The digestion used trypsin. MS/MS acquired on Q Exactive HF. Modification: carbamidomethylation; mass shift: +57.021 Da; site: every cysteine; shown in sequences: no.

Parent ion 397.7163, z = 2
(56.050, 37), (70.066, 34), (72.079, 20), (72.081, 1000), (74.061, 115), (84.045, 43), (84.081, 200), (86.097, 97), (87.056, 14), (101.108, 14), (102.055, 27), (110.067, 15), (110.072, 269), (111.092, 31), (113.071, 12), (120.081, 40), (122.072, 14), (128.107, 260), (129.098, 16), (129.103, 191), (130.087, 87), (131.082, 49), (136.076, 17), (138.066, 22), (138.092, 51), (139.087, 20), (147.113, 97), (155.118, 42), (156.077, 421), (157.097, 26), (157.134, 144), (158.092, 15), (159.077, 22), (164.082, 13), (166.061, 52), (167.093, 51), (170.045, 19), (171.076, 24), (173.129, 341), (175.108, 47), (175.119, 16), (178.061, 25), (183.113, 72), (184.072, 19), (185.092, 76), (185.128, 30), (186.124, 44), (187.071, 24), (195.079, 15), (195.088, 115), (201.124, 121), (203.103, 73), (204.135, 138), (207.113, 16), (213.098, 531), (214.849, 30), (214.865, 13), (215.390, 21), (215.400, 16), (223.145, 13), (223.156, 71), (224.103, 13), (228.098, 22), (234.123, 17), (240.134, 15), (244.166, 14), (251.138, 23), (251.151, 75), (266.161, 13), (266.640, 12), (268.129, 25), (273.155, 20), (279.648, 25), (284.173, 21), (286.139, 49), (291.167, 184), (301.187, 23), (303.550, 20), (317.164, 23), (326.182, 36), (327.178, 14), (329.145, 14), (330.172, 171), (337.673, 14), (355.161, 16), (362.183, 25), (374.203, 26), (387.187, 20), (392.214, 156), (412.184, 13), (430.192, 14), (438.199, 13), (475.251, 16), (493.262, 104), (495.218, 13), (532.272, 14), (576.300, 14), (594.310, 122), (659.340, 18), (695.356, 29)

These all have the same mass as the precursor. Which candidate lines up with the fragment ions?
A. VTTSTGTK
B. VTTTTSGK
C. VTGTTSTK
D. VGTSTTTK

B, peptide VTTTTSGK. Series b and y, matched ions: 5 for A, 8 for B, 4 for C and 3 for D.

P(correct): 99%
Fragment assignments: 72.081 (imm. V), 74.061 (imm. T), 84.081 (imm. K-NH3), 101.108 (imm. K), 129.103 (y1-H2O), 130.087 (y1-NH3), 147.113 (y1), 173.129 (a2), 183.113 (b2-H2O), 186.124 (y2-H2O), 201.124 (b2), 204.135 (y2), 273.155 (y3-H2O), 291.167 (y3), 374.203 (y4-H2O), 392.214 (y4), 475.251 (y5-H2O), 493.262 (y5), 576.300 (y6-H2O), 594.310 (y6), 695.356 (y7)